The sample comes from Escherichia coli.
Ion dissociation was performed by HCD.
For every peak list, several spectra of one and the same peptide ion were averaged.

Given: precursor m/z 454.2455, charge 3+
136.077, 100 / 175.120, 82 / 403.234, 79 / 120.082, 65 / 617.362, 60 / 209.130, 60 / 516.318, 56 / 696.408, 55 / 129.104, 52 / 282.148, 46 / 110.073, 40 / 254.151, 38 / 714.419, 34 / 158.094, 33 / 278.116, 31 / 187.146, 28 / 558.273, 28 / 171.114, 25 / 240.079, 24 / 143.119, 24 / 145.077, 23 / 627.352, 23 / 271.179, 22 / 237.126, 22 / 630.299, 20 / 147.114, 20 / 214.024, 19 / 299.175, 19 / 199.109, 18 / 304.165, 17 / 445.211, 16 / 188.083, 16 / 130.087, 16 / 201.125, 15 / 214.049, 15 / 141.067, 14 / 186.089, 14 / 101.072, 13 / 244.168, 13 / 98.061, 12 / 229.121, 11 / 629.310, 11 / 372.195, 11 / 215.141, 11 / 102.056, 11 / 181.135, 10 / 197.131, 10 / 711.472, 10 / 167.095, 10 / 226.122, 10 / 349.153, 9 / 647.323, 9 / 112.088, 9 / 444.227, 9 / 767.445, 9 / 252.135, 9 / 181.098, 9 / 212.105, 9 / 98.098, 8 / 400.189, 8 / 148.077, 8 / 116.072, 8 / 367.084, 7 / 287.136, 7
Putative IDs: {"(cam)-QLYNAPTIVER": "almost certain"}
Formula: C60H97N17O19
Monoisotopic mass: 1359.7147 Da
Share of listed intensity explained: 61%
Backbone bonds with an ion: 8 of 10
Protein: CTP synthase (pyrG, P0A7E5)
Residues: 456-466
Stretches of unproven order: Y3-A5
Annotated peaks: imm Q 101.072, imm E 102.056, imm R-NH3 112.088, imm Y 136.077, a1 158.094, PT-CO internal 171.114, y1 175.120, PT-H2O internal 181.098, b1 186.089, TI-CO internal 187.146, TI-H2O internal 197.131, PT internal 199.109, VE-CO internal 201.125, TI internal 215.141, VE internal 229.121, a2 271.179, YN internal 278.116, b2-NH3 282.148, y2-NH3 287.136, b2 299.175, y2 304.165, YNA internal 349.153, y3 403.234, b3-H2O 444.227, b3-NH3 445.211, y4 516.318, b4-H2O 558.273, y5 617.362, b5-H2O 629.310, b5-NH3 630.299, b5 647.323, y6-H2O 696.408, y6 714.419, y7-H2O 767.445